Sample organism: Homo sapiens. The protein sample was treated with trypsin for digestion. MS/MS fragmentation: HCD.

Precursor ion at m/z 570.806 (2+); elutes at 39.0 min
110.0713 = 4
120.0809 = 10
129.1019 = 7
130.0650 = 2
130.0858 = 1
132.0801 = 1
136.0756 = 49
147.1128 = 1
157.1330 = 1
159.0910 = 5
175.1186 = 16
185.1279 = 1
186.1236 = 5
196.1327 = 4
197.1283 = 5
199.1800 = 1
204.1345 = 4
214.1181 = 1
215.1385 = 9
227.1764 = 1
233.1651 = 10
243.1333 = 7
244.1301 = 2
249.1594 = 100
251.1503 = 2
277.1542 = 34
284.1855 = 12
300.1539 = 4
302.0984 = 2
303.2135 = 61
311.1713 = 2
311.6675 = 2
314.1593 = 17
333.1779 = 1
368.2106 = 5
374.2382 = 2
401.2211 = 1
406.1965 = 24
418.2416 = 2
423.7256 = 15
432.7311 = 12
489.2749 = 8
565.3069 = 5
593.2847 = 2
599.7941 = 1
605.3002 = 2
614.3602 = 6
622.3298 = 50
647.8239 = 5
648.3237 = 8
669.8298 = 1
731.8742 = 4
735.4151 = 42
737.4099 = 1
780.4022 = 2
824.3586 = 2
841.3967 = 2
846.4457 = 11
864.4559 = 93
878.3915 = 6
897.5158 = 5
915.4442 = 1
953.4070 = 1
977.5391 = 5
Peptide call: YIEIGFDKR (confidence 70%); else YIQ[Deamidated]IGFDKR (confidence 20%)
More than one peptide fits the precursor and some of the fragments.
Neutral mass: 1139.597 Da
Assignments, taking the likeliest candidate: 249.1594 (a2) | 864.4559 (y7) | 303.2135 (y2) | 622.3298 (y5) | 136.0756 (imm. Y) | 735.4151 (y6) | 277.1542 (b2) | 406.1965 (b3) | 175.1186 (y1) | 423.7256 (y7-H2O^2) | 432.7311 (y7^2) | 846.4457 (y7-H2O) | 120.0809 (imm. F) | 215.1385 (internal-IE-CO) | 489.2749 (y8^2) | 243.1333 (internal-IE) | 565.3069 (y4) | 368.2106 (y6^2) | 977.5391 (y8) | 300.1539 (internal-EIG) | 311.6675 (y5^2) | 244.1301 (internal-DK) | 418.2416 (y3) | 605.3002 (y5-NH3)